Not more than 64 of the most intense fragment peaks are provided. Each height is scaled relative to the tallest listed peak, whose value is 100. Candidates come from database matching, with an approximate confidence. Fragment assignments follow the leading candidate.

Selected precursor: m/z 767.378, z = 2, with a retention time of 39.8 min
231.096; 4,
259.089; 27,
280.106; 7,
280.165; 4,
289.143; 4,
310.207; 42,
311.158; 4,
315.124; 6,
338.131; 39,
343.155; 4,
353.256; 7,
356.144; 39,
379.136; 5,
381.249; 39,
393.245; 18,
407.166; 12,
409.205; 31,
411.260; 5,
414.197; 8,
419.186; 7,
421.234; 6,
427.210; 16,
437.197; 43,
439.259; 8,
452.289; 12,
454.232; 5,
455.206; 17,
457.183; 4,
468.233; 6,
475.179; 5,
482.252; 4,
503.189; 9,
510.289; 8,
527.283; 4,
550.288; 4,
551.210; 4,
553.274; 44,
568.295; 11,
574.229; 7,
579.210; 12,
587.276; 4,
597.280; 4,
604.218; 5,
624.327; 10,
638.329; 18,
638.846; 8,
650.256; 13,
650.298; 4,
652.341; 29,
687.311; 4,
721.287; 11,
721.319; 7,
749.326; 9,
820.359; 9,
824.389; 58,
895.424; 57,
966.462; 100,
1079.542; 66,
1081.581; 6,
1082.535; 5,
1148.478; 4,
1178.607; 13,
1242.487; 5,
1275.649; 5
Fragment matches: y3+ +FVK at 393.25, y4+ +C[+57.0215] at 553.27, y5+ +V at 652.34, y7+ +GD at 824.39, y8+ +A at 895.42, y9+ +A at 966.46, y10+ +L at 1079.54, y11+ +V at 1178.61, y12+ +P at 1275.65, y12++ at 638.33, b2+ +EE at 259.09, b3+ +P at 356.14, b4+ +V at 455.21, b5+ +L at 568.30, b3-H2O+ at 338.13, b4-H2O+ at 437.20, a2+ at 231.10, a4+ at 427.21, internal PVL at 310.21, internal AAGD at 315.12, internal AGDV at 343.16
ID: EEPVLAAGDVC[+57.0215]FVK 99%
Modifications: carbamidomethylation on C11
Elemental formula: C68H108N16O22S
Calculated mass: 1532.7545 Da
Explained intensity: 66%
Protein: VWFD domain-containing protein (A0A516EZ46)
Residues: 18-31
Species: Amphora coffeiformis
Peptide ends: one end was not made by the enzyme
Residues whose order the peaks leave open: G8-D9, F12-K14

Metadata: Sample origin: Amphora coffeiformis. The study identifies the proteins of the adhesive trails secreted by the gliding fouling diatom Amphora coffeaeformis. Adhesive material was analysed crude or as a gel-filtration-purified high-molecular-weight (HMW) component, either native or deglycosylated with anhydrous HF, by GeLC-MS/MS, with each gel lane cut into slices. Sample conditions: material: adhesive trail material; extract: purified HMW component; treatment: anhydrous HF; method: Impact HD QTOF, 60 min gradient. Cleaved with trypsin.